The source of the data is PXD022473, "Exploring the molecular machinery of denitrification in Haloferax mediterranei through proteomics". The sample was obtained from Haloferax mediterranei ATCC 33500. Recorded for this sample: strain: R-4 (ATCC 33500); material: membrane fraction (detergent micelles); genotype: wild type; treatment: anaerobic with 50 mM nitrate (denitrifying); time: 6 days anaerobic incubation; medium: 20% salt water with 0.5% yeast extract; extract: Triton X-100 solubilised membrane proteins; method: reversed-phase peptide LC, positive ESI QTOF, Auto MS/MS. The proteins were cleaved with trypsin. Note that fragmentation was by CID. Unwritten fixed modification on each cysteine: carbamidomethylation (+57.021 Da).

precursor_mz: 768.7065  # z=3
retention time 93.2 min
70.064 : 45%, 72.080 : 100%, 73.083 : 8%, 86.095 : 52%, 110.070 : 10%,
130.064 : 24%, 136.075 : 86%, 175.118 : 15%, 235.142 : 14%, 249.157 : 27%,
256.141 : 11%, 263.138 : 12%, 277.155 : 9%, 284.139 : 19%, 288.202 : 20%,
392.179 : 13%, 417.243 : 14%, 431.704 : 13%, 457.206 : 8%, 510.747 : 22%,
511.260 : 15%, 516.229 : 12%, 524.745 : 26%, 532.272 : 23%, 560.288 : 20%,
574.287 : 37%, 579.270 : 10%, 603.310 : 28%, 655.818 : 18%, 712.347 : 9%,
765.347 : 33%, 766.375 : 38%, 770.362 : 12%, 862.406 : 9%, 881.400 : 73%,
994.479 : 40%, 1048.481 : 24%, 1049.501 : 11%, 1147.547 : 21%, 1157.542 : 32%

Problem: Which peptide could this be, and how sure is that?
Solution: QIAHDEAPWVYLDYADELR
Reliability: 99%

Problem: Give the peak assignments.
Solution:
72.080: immonium V
136.075: immonium Y
881.400: y7+
86.095: immonium L/I
70.064: immonium P
994.479: y8+
766.375: y6+
574.287: b10++
765.347: b7+
1157.542: y9+
603.310: y5+
249.157: int YL-CO
524.745: b9++
1048.481: b9+
532.272: y4+
1147.547: b10+
288.202: y2+
284.139: int PW
655.818: b11++
175.118: y1+
417.243: y3+
235.142: int VY-CO
392.179: int YLD
431.704: b8++
516.229: b9-NH3++
263.138: int VY
579.270: y9++
110.070: immonium H
862.406: b8+
712.347: b12++
277.155: int YL
73.083: immonium V isotope